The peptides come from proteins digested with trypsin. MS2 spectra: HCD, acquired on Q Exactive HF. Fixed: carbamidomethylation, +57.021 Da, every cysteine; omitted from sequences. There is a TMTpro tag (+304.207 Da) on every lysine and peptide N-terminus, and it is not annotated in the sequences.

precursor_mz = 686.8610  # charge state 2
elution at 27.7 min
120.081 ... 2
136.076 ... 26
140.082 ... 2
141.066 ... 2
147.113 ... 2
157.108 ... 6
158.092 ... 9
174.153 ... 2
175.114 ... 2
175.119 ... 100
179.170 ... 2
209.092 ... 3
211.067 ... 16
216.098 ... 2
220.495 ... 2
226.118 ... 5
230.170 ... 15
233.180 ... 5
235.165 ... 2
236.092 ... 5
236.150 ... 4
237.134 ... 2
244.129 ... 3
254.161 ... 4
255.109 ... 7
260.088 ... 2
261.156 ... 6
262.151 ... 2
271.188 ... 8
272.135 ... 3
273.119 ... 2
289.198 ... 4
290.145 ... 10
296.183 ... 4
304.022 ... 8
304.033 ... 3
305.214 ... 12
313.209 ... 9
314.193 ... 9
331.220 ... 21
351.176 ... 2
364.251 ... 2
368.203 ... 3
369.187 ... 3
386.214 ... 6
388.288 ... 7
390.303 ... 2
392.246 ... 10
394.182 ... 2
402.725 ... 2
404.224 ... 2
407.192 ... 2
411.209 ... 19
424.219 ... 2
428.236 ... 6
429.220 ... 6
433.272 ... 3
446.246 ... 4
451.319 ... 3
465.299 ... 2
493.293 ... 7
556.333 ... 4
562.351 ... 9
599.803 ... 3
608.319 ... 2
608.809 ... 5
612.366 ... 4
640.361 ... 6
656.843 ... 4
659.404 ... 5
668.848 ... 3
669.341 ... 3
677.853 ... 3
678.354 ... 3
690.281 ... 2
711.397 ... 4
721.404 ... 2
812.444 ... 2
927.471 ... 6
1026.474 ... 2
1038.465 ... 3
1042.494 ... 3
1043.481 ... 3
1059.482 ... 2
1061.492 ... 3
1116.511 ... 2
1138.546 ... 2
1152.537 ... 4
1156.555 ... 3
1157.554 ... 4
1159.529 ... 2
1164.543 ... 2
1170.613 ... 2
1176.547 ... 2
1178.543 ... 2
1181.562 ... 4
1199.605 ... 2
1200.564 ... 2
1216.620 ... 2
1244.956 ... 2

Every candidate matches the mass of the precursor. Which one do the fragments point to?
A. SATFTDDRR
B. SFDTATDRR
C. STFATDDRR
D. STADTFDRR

C; STFATDDRR.

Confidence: firm
Fragment annotation:
120.081: imm F
157.108: y1-H2O+
158.092: y1-NH3+
175.119: y1+
272.135: y4-H2O++
305.214: whole tag
313.209: y2-H2O+
314.193: y2-NH3+
331.220: y2+
364.251: a1+
392.246: b1+
428.236: y3-H2O+
429.220: y3-NH3+
446.246: y3+
465.299: a2+
493.293: b2+
599.803: b8++
612.366: a3+
640.361: b3+
677.853: prec-H2O++
678.354: prec-H2O++ M+1
711.397: b4+
812.444: b5+
927.471: b6+
1042.494: b7+